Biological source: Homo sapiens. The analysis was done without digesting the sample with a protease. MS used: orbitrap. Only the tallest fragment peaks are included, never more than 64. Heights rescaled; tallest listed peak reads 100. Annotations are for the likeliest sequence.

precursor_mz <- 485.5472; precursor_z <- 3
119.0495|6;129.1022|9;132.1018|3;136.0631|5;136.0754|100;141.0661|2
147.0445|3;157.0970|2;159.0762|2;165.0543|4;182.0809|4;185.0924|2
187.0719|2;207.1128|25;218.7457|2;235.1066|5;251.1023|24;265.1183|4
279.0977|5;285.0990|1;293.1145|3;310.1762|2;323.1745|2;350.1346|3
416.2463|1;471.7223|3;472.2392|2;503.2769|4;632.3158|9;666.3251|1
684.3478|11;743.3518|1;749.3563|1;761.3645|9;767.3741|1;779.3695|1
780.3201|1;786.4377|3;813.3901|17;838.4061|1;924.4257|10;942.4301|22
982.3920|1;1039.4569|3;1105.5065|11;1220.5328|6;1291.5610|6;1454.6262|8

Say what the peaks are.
{"y1 +Y": 182.08, "y2 +K": 310.18, "y5 +SRM": 684.35, "y6 +E": 813.39, "y7 +E": 942.43, "y7^2+": 471.72, "y8 +Y": 1105.51, "y9 +D": 1220.53, "y10 +A": 1291.56, "b2 +YA": 235.11, "b3 +D": 350.13, "y7-18": 924.43, "a2": 207.11, "precursor": 1454.63, "internal AD-28": 159.08, "internal AD": 187.07, "internal DY-28": 251.10, "internal YE-28": 265.12, "internal DY": 279.10, "internal YE": 293.11, "internal RMK": 416.25, "internal SRMK": 503.28, "Y immonium": 136.08}

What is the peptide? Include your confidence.
YADYEESRMKY
Conf.: 99%